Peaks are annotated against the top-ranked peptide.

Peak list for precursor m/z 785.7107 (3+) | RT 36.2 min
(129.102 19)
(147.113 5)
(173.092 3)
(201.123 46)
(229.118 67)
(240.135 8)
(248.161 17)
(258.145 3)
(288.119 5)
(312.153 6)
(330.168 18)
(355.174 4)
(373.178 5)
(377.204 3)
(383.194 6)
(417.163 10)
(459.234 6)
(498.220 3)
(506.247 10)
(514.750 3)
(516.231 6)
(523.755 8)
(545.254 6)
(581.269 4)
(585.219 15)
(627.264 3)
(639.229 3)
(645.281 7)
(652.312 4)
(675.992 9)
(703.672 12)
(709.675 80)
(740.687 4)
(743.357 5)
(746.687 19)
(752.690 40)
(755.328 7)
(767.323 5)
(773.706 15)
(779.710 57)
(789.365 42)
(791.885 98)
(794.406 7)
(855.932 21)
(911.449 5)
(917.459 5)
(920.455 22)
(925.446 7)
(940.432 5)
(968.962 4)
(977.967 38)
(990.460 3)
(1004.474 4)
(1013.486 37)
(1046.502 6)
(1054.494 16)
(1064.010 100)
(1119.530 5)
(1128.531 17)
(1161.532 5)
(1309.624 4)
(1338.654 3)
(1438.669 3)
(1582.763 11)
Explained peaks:
mz,ion
129.102,y1-H2O
147.113,y1
173.092,internal TA
201.123,a2
229.118,b2
240.135,internal EK-H2O
248.161,y2
258.145,internal EK
288.119,internal TAD
312.153,b3-H2O
330.168,b3
377.204,y3
383.194,b4-H2O
417.163,internal ETAD
459.234,y8²⁺
498.220,b5-H2O
506.247,y4
514.750,y9-H2O²⁺
516.231,b5
523.755,y9²⁺
581.269,y10²⁺
627.264,b6-H2O
675.992,y18³⁺
709.675,y19³⁺
743.357,y13²⁺
752.690,y20³⁺
779.710,precursor-H2O³⁺
789.365,y7
791.885,y14²⁺
855.932,y15²⁺
911.449,y16-H2O²⁺
917.459,y8
920.455,y16²⁺
925.446,b17²⁺
968.962,y17-H2O²⁺
977.967,y17²⁺
1004.474,y18-H2O²⁺
1013.486,y18²⁺
1046.502,y9
1054.494,b19²⁺
1064.010,y19²⁺
1119.530,y20-H2O²⁺
1128.531,y20²⁺
1161.532,y10
1309.624,b12
1438.669,b13
1582.763,y14
Peptide call: VETADEKPPVQDEKPADEETK, high
Modifications: none
Molecular formula: C99H159N25O41
Theoretical neutral mass: 2354.1125 Da
Neutral mass: 2354.110 Da
Order not fixed by the main ion series: P9-Q11, P15-D17

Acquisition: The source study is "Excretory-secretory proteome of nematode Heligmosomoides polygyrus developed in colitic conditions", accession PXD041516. Organism(s): Heligmosomoides polygyrus bakeri. Sample conditions: material: excretory-secretory products; time: L4 stage (6 days post infection). enzyme=trypsin. Spectrometer: LTQ Orbitrap Elite.